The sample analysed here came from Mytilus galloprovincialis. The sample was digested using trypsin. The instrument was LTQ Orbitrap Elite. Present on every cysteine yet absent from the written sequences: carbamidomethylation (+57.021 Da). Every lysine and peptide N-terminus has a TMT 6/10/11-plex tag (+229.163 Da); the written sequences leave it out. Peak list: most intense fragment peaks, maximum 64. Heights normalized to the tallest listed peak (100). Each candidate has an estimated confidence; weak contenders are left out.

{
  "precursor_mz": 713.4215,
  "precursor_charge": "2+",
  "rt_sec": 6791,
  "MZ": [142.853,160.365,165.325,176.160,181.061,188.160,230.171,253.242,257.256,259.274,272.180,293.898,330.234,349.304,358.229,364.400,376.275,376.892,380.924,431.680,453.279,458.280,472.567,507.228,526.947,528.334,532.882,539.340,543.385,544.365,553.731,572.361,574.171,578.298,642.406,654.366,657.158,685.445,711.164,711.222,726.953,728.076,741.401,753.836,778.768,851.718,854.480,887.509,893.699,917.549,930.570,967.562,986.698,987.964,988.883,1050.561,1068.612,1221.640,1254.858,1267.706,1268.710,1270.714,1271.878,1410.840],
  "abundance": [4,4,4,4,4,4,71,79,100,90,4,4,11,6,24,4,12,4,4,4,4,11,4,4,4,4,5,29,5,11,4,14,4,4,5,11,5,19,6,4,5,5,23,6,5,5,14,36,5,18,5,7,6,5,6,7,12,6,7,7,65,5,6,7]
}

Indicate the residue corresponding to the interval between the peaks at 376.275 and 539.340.
The gap equals 163.065 and corresponds to tyrosine (Y), which has a residue mass of 163.063.

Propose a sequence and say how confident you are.
QTLLSDYK 0.99

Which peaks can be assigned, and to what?
y1 = 376.275; y2 = 539.340; y3 = 654.366; y4 = 741.401; y5 = 854.480; y6 = 967.562; y7 = 1068.612; b1 = 358.229; b3 = 572.361; b4 = 685.445; b6 = 887.509; b7 = 1050.561; a1 = 330.234; a3 = 544.365; intact tag = 230.171

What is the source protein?
Golgi apparatus protein 1 (MGAL_10B091160, A0A8B6HJY5), residues 420 to 427.